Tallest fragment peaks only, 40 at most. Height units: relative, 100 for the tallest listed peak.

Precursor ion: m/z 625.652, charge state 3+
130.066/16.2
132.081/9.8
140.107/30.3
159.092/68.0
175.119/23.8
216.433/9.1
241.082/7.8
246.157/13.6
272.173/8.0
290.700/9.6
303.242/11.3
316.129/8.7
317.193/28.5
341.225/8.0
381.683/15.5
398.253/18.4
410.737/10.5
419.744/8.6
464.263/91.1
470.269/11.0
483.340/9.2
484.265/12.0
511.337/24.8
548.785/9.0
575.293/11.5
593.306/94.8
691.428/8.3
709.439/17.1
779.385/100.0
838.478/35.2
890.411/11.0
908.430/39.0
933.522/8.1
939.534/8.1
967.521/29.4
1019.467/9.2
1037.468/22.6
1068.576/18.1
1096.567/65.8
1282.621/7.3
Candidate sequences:
#1 GK(+56.03)RLPTEEEWEFAAR (fairly high, 90%)
Mods: propionylation on K2
Matched intensity: 86%
Cleavages seen: 11 of 14
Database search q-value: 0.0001
From protein: Inactive C-alpha-formylglycine-generating enzyme 2 (SUMF2, Q8NBJ7)
Residues: 160-174
Residues whose order the peaks leave open: G1-R3, P5-T6
Fragment assignments: y1 (175.12); y2 (246.16); y3 (317.19); y4 (464.26); y5 (593.31); y6 (779.39); y7 (908.43); y8 (1037.47); b3 (398.25); b4 (511.34); b6 (709.44); b7 (838.48); b7 2+ (419.74); b8 (967.52); b8 2+ (484.27); b9 (1096.57); b9 2+ (548.79); y5-H2O (575.29); y6-NH3 2+ (381.68); y7-H2O (890.41); y8-H2O (1019.47); b6-H2O (691.43); b7-H2O 2+ (410.74); a4 (483.34); a8 (939.53); a9 (1068.58); internal EW (316.13); immonium W (159.09)

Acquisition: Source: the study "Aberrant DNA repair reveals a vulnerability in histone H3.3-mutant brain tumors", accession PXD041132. In terms of species, the sample is from Homo sapiens. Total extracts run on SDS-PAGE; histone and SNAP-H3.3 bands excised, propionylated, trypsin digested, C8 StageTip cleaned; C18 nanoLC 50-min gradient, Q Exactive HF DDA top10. Digestion of the proteins employed trypsin. MS2 spectra: HCD, acquired on Q Exactive HF.